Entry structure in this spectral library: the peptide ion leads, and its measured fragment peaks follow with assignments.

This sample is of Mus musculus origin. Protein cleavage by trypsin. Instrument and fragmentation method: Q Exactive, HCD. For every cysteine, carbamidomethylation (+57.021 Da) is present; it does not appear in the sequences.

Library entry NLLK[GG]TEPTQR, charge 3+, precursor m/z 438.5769
```
[102.055, 11] <imm. E>
[110.072, 14]
[115.050, 8]
[120.081, 15]
[129.102, 9]
[136.076, 18]
[141.102, 12]
[155.117, 12]
[175.119, 19] <y1>
[183.113, 13]
[200.139, 73] <a2>
[225.098, 6]
[228.134, 21] <b2>
[233.164, 4]
[242.186, 2]
[243.146, 4]
[251.142, 28] <y4++>
[271.139, 15]
[282.179, 2]
[286.150, 2] <y2-NH3>
[297.654, 2]
[303.177, 6] <y2>
[309.155, 2]
[319.172, 5]
[324.802, 2]
[326.798, 2]
[339.831, 3]
[341.218, 6] <b3>
[344.194, 4] <internal-K[GG]T>
[349.188, 4]
[356.229, 5] <internal-LK[GG]>
[386.204, 2]
[404.224, 18] <y3>
[415.708, 2]
[430.238, 2]
[449.235, 4]
[458.748, 2]
[467.727, 2]
[473.236, 7] <internal-K[GG]TE>
[478.251, 2] <y7-H2O++>
[483.268, 10] <y4-H2O>
[484.242, 7]
[485.738, 12]
[487.256, 7] <y7++>
[489.277, 6]
[501.278, 100] <y4>
[527.750, 6]
[534.790, 4] <y8-H2O++>
[539.790, 2]
[540.601, 2]
[543.797, 7] <y8++>
[560.314, 7]
[568.305, 2]
[586.316, 4] <internal-LK[GG]TE>
[596.303, 2]
[601.286, 7]
[605.336, 2]
[612.313, 7] <y5-H2O>
[630.317, 11] <y5>
[669.333, 2]
[713.354, 6] <y6-H2O>
[731.366, 29] <y6>
[759.365, 6]
[830.406, 9]
```
Confidence: 99%

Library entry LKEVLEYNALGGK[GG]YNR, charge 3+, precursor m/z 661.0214
```
[175.119, 2] <y1>
[201.123, 2] <internal-EV-CO>
[213.158, 2] <internal-VL>
[215.140, 3] <internal-LE-CO>
[225.159, 3] <b2-NH3>
[229.118, 4] <internal-EV>
[242.187, 5] <b2>
[243.132, 7] <internal-LE>
[286.139, 8]
[342.200, 2] <internal-EVL>
[349.151, 2] <internal-YNA>
[371.229, 4] <b3>
[376.195, 4] <y5++>
[385.206, 3]
[404.709, 3] <y6++>
[452.227, 8] <y3>
[453.236, 2]
[461.248, 3] <y7++>
[470.297, 3] <b4>
[471.241, 3] <internal-EVLE>
[530.788, 4] <b9++>
[712.424, 8] <b6>
[731.569, 3]
[751.382, 18] <y5>
[791.381, 3] <y6-NH3>
[808.406, 100] <y6>
[818.425, 3]
[864.477, 3]
[921.489, 29] <y7>
[992.524, 8] <y8>
[1060.572, 14] <b9>
[1106.572, 9] <y9>
[1269.621, 8] <y10>
[1270.658, 3] <b12-NH3>
```
Confidence: 99%

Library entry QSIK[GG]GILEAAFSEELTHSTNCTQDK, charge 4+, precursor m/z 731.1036
```
[201.087, 8] <internal-EA>
[215.139, 12] <internal-LT>
[216.098, 7] <b2>
[217.081, 7] <internal-SE>
[243.133, 22] <internal-LE>
[262.140, 14] <y2>
[314.171, 10] <internal-LEA>
[346.123, 11] <internal-SEE>
[348.212, 18]
[348.710, 7]
[357.218, 8]
[404.757, 9]
[413.251, 24] <internal-IK[GG]G>
[483.276, 6] <b8-H2O++>
[491.246, 8] <y4>
[505.289, 6]
[526.338, 12] <internal-IK[GG]GI>
[527.796, 9] <b9++>
[545.734, 8] <y9++>
[554.295, 11] <b4-NH3>
[596.256, 9] <y10++>
[651.275, 7] <y5>
[652.799, 9] <y11++>
[655.375, 8]
[696.407, 7]
[701.401, 8]
[717.321, 16] <y12++>
[723.415, 19] <b6-H2O>
[724.405, 18] <b6-NH3>
[726.416, 7]
[741.426, 17] <b6>
[765.323, 8] <y6>
[772.839, 9] <y13-H2O++>
[773.328, 8] <y13-NH3++>
[781.841, 29] <y13++>
[816.352, 10] <y14-H2O++>
[816.851, 12] <y14-NH3++>
[825.356, 100] <y14++>
[836.498, 8] <b7-H2O>
[837.488, 11] <b7-NH3>
[854.505, 7] <b7>
[866.362, 14] <y7>
[889.882, 10] <y15-H2O++>
[898.891, 85] <y15++>
[900.382, 8]
[917.962, 8]
[925.407, 6] <y16-H2O++>
[934.410, 60] <y16++>
[953.398, 43] <y8>
[960.921, 7] <y17-H2O++>
[965.541, 9] <b8-H2O>
[969.928, 53] <y17++>
[990.016, 7]
[1010.022, 12]
[1025.453, 10] <y18-H2O++>
[1025.939, 10] <y18-NH3++>
[1034.451, 26] <y18++>
[1074.049, 6]
[1090.454, 36] <y9>
[1090.979, 10] <y19++>
[1091.475, 21] <y19++ 13C>
[1191.506, 31] <y10>
[1304.582, 10] <y11>
[1433.626, 6] <y12>
```
Confidence: 99%

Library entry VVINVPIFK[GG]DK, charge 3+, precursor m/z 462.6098
```
[110.071, 17]
[115.050, 3]
[120.081, 46] <imm. F>
[129.102, 18] <y1-H2O>
[130.065, 3]
[130.086, 3] <y1-NH3>
[136.076, 11]
[141.102, 7]
[143.118, 3]
[147.112, 4] <y1>
[159.091, 4]
[166.086, 4]
[167.055, 7]
[171.149, 84] <a2>
[175.118, 3]
[183.149, 29] <internal-PI-CO>
[185.164, 10] <internal-VI-CO>
[186.123, 14] <internal-NV-CO>
[197.128, 3] <internal-VP>
[199.144, 43] <b2>
[200.140, 3] <internal-IN-CO>
[211.107, 7]
[211.144, 12] <internal-PI>
[213.160, 6] <internal-VI>
[214.118, 12] <internal-NV>
[225.042, 3]
[228.134, 86] <internal-IN>
[242.149, 3]
[253.128, 4]
[262.139, 11] <y2>
[271.140, 16]
[282.181, 4]
[297.666, 3]
[312.227, 7] <b3>
[313.186, 9]
[327.202, 36] <internal-VIN>
[358.170, 4] <internal-K[GG]D>
[359.027, 65]
[381.247, 3]
[390.213, 4] <internal-FK[GG]>
[398.273, 7] <a4>
[412.254, 13]
[426.271, 39] <b4>
[429.089, 32]
[431.244, 29] <y6++>
[480.317, 3]
[480.779, 3] <y7++>
[497.344, 10] <a5>
[504.277, 39] <y3>
[505.234, 7]
[508.309, 3] <b5-NH3>
[525.338, 34] <b5>
[537.300, 3]
[546.323, 9]
[594.320, 4]
[600.349, 8] <internal-PIFK[GG]>
[622.387, 8] <b6>
[651.344, 100] <y4>
[715.375, 8] <internal-PIFK[GG]D>
[731.468, 4]
[764.432, 21] <y5>
[861.481, 91] <y6>
[960.542, 8] <y7>
[1074.581, 8]
```
Confidence: 99%

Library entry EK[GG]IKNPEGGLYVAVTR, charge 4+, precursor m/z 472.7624
```
[136.075, 64] <imm. Y>
[141.102, 1]
[143.118, 11] <internal-GL-CO>
[144.076, 1]
[147.113, 1]
[158.092, 4] <y1-NH3>
[171.112, 7] <internal-GL>
[173.129, 1]
[175.119, 18] <y1>
[199.108, 2] <internal-PE-CO>
[227.102, 4] <internal-PE>
[228.133, 2] <internal-GGL>
[235.144, 4] <internal-YV-CO>
[259.140, 11] <y2-NH3>
[263.138, 3] <internal-YV>
[271.140, 1]
[276.166, 20] <y2>
[284.123, 1] <internal-PEG>
[285.131, 1]
[297.154, 1]
[354.176, 4] <b2-H2O>
[358.169, 2]
[372.189, 6] <b2>
[375.234, 37] <y3>
[428.259, 2] <y4-H2O>
[429.247, 1] <y4-NH3>
[446.271, 100] <y4>
[454.229, 4] <internal-PEGGL>
[467.259, 4] <b3-H2O>
[468.253, 2]
[485.271, 1] <b3>
[511.279, 2]
[516.266, 3]
[516.763, 3]
[525.273, 9] <b9-H2O++>
[525.767, 5] <b9-NH3++>
[530.788, 1]
[534.275, 6] <b9++>
[540.296, 1]
[545.340, 21] <y5>
[559.303, 1]
[567.815, 13]
[572.807, 2] <y11-NH3++>
[573.302, 4]
[576.822, 11]
[581.813, 9] <b10-H2O++>
[590.817, 10] <b10++>
[649.350, 3]
[658.351, 1]
[672.354, 5] <b11++>
[696.366, 4]
[708.399, 1] <y6>
[709.398, 3] <b5-H2O>
[727.415, 3] <b5>
[731.678, 1]
[781.462, 1]
[809.450, 3]
[935.501, 1] <b7-H2O>
[1049.539, 5] <b9-H2O>
[1067.546, 7] <b9>
[1068.536, 2]
[1162.611, 3] <b10-H2O>
[1180.639, 8] <b10>
[1181.623, 6]
```
Confidence: 99%

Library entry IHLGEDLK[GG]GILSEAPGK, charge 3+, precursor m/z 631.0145
```
[136.075, 37]
[141.102, 10]
[143.118, 90] <internal-LG-CO>
[147.112, 16] <y1>
[166.060, 39]
[171.112, 53] <internal-LG>
[173.128, 20] <internal-LS-CO>
[175.118, 9]
[199.181, 13]
[201.123, 32] <internal-LS>
[219.166, 9]
[223.154, 11] <a2>
[234.123, 16]
[251.150, 74] <b2>
[271.142, 9]
[289.166, 9]
[301.187, 100] <y3>
[364.235, 31] <b3>
[372.227, 12] <y4>
[443.264, 16]
[510.775, 12] <b8++>
[581.834, 11]
[588.299, 41] <y6>
[665.320, 32] <b6>
[701.383, 49] <y7>
[731.461, 15]
[734.857, 12]
[753.376, 20]
[778.413, 17] <b7>
[784.872, 38]
[795.431, 17]
[824.414, 16]
[841.423, 13]
[841.920, 17]
[871.488, 63] <y9>
[938.456, 17]
[1051.557, 11]
[1166.573, 19]
```
Confidence: 99%